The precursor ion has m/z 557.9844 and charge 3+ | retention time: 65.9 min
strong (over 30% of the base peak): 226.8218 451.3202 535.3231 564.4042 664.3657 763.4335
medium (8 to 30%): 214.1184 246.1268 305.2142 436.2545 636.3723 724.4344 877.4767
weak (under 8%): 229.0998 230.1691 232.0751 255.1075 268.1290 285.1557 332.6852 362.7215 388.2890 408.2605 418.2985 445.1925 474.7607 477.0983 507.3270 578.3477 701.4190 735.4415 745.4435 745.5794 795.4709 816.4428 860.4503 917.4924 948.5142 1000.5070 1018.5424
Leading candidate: (tmtpro)-MVEVNAC(cam)LK(tmtpro)
ID confidence: 99%
Not ruled out: nothing close
Elemental formula: C60[13C]14H128N14[15N]4O20S2
Marked peaks: 214.1184 internal VN | 232.0751 internal AC(cam) | 285.1557 internal VNA | 305.2142 cleaved tag | 362.7215 y_3++ | 408.2605 a_1 | 436.2545 b_1 | 451.3202 y_1 | 507.3270 a_2 | 535.3231 b_2 | 564.4042 y_2 | 636.3723 a_3 | 664.3657 b_3 | 724.4344 y_3 | 735.4415 a_4 | 763.4335 b_4 | 795.4709 y_4 | 860.4503 b_5-NH3 | 877.4767 b_5 | 948.5142 b_6

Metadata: The proteins underwent trypsin digestion. The instrument used was Orbitrap Fusion Lumos.